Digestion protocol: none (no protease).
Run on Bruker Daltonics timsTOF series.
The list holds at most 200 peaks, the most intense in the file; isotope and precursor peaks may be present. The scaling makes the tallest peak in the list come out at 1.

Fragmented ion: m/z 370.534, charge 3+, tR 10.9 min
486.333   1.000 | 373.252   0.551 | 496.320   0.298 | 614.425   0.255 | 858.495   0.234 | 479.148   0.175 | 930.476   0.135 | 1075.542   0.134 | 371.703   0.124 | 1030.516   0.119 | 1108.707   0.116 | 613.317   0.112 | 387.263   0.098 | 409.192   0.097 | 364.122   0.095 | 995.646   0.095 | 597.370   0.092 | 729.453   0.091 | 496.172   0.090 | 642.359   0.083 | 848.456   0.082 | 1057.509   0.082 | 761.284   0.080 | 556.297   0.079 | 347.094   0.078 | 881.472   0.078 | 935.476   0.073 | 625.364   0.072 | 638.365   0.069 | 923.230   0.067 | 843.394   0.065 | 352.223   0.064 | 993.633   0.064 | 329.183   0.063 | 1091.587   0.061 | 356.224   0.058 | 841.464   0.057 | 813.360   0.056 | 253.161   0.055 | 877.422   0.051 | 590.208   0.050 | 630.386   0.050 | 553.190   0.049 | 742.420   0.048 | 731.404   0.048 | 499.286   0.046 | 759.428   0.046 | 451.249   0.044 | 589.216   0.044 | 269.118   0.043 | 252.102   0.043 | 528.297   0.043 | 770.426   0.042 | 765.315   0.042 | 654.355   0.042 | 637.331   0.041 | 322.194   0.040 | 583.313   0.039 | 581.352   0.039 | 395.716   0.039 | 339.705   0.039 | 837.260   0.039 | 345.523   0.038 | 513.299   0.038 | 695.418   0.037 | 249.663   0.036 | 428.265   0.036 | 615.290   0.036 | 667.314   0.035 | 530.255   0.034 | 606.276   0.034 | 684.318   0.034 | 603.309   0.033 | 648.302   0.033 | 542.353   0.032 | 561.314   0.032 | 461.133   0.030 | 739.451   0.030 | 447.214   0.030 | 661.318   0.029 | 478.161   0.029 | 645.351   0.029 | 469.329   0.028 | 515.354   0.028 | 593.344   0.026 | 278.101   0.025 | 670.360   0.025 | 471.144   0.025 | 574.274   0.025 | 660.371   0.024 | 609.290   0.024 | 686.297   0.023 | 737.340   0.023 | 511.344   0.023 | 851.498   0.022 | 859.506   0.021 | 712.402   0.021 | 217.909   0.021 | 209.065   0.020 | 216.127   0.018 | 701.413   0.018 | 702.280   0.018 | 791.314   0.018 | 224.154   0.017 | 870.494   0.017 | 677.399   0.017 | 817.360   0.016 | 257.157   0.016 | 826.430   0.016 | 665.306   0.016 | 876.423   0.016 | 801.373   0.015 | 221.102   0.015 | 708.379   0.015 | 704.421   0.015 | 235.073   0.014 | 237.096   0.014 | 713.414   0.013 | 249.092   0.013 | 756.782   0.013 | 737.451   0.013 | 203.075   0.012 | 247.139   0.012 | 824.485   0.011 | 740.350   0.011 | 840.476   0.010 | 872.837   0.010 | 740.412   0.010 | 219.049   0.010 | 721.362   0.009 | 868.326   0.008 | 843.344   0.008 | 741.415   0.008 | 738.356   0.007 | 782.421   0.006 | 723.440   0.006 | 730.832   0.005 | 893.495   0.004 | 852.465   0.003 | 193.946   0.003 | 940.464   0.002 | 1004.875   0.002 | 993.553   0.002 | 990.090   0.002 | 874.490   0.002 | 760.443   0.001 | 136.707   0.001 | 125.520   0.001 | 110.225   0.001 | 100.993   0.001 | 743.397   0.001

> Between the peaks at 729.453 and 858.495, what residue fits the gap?
Difference 129.042, in line with glutamate (E) (residue mass 129.043).

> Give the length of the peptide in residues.
Residue count: 9.

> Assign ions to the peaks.
373.252 is y3 | 486.333 is y4 | 614.425 is y5 | 729.453 is y6 | 858.495 is y7 | 252.102 is b2 | 496.172 is b4 | 737.340 is b6 | 356.224 is y3-NH3 | 840.476 is y7-H2O | 841.464 is y7-NH3 | 364.122 is b3-NH3 | 478.161 is b4-H2O | 479.148 is b4-NH3 | 876.423 is b7-NH3 | 738.356 is b6 isotope | 859.506 is y7 isotope

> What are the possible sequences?
NHEDKIRVV, probability 98%

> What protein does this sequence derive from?
EH domain-containing protein 1 (EHD1, Q9H4M9), residues 209 to 217.

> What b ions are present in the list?
b2, b4 and b6.

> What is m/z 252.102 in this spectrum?
Identity of m/z 252.102: b2 - the first 2 residues (NH), charge 1+.

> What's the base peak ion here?
The ion y4 accounts for m/z 486.333: the last 4 residues (IRVV), charge 1+.